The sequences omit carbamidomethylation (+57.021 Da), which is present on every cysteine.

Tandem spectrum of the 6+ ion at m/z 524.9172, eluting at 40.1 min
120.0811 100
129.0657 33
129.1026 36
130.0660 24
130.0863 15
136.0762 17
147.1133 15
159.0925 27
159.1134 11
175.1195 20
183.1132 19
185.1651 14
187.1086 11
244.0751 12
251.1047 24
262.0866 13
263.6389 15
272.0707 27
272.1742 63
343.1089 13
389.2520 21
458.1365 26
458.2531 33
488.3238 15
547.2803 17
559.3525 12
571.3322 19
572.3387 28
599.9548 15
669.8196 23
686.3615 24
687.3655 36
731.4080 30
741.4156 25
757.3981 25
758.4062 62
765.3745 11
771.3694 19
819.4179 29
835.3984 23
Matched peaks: -
ID: unassigned
Neutral mass: 3143.460 Da

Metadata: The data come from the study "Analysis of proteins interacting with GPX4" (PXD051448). The sample under study is from Homo sapiens. Sample details: strain: A375; material: cell lysate; genotype: empty vector; extract: anti-Flag immunoprecipitation. Proteins were digested with trypsin. Setup: LTQ Orbitrap, HCD.